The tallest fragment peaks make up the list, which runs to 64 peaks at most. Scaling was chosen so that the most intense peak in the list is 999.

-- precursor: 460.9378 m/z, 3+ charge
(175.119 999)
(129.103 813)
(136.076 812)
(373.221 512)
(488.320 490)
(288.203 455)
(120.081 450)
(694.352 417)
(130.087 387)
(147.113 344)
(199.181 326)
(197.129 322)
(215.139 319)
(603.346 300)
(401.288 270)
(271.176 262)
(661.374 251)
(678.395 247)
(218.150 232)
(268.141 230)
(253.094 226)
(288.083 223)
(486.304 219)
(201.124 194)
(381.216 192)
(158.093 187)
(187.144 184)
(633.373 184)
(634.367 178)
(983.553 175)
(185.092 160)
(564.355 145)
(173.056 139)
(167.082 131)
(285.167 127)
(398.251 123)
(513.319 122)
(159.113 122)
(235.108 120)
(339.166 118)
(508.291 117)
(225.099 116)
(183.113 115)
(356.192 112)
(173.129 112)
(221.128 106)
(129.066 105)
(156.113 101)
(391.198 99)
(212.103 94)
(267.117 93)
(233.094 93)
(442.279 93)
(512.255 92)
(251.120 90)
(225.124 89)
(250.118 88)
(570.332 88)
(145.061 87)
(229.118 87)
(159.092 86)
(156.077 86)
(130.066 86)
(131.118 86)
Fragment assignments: 158.09 [y1-NH3], 175.12 [y1], 225.12 [b2-NH3], 271.18 [y2-NH3], 288.20 [y2], 381.22 [b7-NH3^2], 398.25 [b3], 401.29 [y3], 488.32 [y4], 570.33 [y10^2], 603.35 [y5], 634.37 [y11^2], 661.37 [b6-H2O], 983.55 [y9]
ID: LQRPPSVDSIIR, probability 99%
Formula: C60H105N19O18
Calculated mass: 1379.7885 Da
Share of listed intensity explained: 29%
From protein: Centrosome and spindle pole-associated protein 1 (CSPP1, Q1MSJ5)
Neutral mass: 1379.792 Da
Order not fixed by the main ion series: P4-V7

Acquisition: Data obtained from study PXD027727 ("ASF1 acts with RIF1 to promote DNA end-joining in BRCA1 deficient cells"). Sample: Homo sapiens. Experimental condition: strain: HEK293T; material: cells; genotype: overexpression of SFB-tagged ASF1A; treatment: bait: SFB-ASF1A; extract: tandem affinity purification. Digest: trypsin. Precursors were fragmented using HCD; instrument: Q Exactive HF.